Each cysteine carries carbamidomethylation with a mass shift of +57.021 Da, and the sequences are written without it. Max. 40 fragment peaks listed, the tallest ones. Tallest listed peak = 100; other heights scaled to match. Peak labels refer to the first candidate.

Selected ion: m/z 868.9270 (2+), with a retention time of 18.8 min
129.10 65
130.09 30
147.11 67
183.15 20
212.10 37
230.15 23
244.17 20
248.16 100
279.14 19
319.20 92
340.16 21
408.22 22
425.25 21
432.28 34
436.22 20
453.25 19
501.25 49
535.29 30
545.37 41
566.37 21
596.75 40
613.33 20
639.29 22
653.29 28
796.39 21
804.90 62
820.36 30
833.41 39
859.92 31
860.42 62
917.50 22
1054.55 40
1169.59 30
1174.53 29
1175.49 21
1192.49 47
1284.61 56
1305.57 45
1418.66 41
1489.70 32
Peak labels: y1+ +K at 147.11; y2+ +T at 248.16; y3+ +A at 319.20; y4+ +L at 432.28; y5+ +L at 545.37; y8+ +QED at 917.50; y9+ +H at 1054.55; y10+ +D at 1169.59; y11+ +D at 1284.61; y14++ +PNL at 804.90; y15++ +G at 833.41; b4+ at 340.16; b5+ +L at 453.25; b8+ +DDH at 820.36; b11+ +QED at 1192.49; b11++ at 596.75; b12+ +L at 1305.57; b12++ at 653.29; b13+ +L at 1418.66; b14+ +A at 1489.70; y1-H2O+ at 129.10; y1-NH3+ at 130.09; y2-H2O+ at 230.15; y14-NH3++ at 796.39; b5-NH3+ at 436.22; a5+ at 425.25; parent-H2O++ at 859.92; parent-NH3++ at 860.42; internal PN at 212.10
Candidate: AGPNLDDHQEDLLATK [high]
Mods: none
Formula: C73H117N21O28
Calculated monoisotopic mass: 1735.8377 Da
Error: +1.0 ppm
Matched intensity: 81%
Source protein: Coatomer subunit gamma (SEC21, P32074)
Species: Saccharomyces cerevisiae
Precursor neutral mass: 1735.839 Da
Cleavage: one end was not made by the enzyme
Order not shown by the fragments: P3-N4, Q9-D11

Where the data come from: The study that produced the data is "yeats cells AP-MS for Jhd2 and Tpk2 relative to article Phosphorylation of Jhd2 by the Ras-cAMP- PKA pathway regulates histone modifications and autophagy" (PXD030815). This one is from Saccharomyces cerevisiae. Proteins were digested with trypsin. Fragmentation by HCD; spectra measured on Q Exactive HF.